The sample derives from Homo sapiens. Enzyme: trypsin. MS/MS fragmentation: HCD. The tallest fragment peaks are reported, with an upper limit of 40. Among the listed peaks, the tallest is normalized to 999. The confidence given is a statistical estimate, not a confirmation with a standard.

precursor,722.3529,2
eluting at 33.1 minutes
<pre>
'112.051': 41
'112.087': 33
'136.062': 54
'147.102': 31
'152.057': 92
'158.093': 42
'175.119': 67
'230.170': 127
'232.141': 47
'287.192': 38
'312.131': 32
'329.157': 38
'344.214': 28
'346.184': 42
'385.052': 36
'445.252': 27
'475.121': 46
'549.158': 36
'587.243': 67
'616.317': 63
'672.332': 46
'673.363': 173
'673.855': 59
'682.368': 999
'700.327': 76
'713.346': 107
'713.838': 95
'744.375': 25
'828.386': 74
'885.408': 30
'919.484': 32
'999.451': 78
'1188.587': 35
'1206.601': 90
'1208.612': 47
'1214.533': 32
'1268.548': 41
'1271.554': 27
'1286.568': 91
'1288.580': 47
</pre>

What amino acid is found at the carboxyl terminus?
The residue is arginine (R).

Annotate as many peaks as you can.
- 175.119: y1 +R
- 232.141: y2 +G
- 346.184: y3 +N
- 445.252: y4 +V
- 616.317: y6 +GN
- 744.375: y7 +Q
- 287.192: b1 +(tmt)-G
- 344.214: b2 +G
- 587.243: b3 +Y(ph)
- 700.327: b4 +L
- 828.386: b5 +Q
- 885.408: b6 +G
- 999.451: b7 +N
- 158.093: y1-NH3
- 329.157: y3-NH3
- 672.332: a4
- 673.363: precursor-H3PO4²⁺
- 713.346: precursor-H2O²⁺
- 713.838: precursor-NH3²⁺
- 112.087: immonium R-NH3
- 230.170: tag ion

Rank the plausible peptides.
(tmt)-GGY(ph)LQGNVNGR
Conf.: 0.99

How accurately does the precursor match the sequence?
The calculated m/z comes out at 722.3508, for an error of +2.9 ppm.

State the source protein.
Cystine/glutamate transporter (SLC7A11, Q9UPY5), residues 13 to 23.

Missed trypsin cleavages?
No missed sites.

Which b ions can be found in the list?
b1, b2, b3, b4, b5, b6 and b7.